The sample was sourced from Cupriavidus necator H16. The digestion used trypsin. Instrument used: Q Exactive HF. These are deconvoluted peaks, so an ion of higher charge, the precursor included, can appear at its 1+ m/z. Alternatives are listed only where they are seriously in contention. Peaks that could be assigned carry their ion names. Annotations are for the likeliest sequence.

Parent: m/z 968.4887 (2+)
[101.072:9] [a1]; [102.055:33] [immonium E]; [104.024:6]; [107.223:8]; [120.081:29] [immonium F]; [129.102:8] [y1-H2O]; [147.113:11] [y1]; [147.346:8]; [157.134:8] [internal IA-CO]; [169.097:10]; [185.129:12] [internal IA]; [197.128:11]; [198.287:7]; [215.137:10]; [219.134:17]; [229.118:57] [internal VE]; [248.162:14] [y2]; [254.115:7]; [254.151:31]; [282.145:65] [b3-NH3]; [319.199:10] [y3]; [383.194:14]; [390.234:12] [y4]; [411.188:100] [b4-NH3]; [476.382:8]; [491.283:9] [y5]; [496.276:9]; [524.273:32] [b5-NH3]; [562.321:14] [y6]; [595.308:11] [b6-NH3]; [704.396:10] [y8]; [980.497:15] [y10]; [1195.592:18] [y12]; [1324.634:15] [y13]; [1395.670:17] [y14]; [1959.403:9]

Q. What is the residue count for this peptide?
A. Number of residues: 19.

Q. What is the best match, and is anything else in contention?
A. QAVEIAETNFQ(deam)AAATAATK, 85% / QAVEIAETN(deam)FQAAATAATK, 10%

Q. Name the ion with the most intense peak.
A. m/z 411.188 is due to b4-NH3, that is, the first 4 residues (QAVE), charge 1+ after loss of ammonia.

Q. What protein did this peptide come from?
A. Phasin (phaP1, Q0KBV4), residues 154 to 172.

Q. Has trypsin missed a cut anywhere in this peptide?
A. No.